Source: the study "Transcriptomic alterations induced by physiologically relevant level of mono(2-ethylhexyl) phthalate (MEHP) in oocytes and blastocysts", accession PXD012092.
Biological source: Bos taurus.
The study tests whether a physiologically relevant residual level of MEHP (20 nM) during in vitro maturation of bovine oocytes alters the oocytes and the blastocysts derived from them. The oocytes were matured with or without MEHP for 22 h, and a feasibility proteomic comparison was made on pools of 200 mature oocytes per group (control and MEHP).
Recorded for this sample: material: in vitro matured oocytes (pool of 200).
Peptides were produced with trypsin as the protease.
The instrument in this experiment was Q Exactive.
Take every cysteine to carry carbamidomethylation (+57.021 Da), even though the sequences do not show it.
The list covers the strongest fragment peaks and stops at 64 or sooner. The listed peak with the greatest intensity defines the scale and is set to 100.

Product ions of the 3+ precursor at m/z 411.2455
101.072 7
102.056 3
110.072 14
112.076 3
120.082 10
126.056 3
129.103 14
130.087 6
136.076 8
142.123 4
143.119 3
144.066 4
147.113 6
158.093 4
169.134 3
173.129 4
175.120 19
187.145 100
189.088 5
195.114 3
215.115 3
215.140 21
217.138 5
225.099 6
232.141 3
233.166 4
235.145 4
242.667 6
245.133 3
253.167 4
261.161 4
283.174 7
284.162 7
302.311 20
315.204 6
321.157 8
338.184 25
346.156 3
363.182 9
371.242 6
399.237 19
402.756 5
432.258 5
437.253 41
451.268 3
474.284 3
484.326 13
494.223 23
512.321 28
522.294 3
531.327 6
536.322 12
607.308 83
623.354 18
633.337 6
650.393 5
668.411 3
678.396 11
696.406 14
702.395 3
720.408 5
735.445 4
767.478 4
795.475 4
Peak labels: 175.120 (y1), 338.184 (y2), 437.253 (y3), 536.322 (y4), 623.354 (y5), 720.408 (y6), 399.237 (b3), 512.321 (b4), 696.406 (b6), 795.475 (b7), 158.093 (y1-NH3), 321.157 (y2-NH3), 702.395 (y6-H2O), 253.167 (b2-NH3), 678.396 (b6-H2O), 371.242 (a3), 484.326 (a4), 668.411 (a6), 767.478 (a7), 284.162 (int(PSV)), 102.056 (imm(E)), 136.076 (imm(Y))
Top candidate: LREIPSVVYR
Match confidence: very high
PTMs: none
Precursor mass error: +5.0 ppm
Bonds covered: 7 of 9
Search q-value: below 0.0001
Source protein: Leucine-rich repeat protein SHOC-2 (SHOC2, A6QLV3)
Taxon: Bos taurus
Observed mass: 1230.715 Da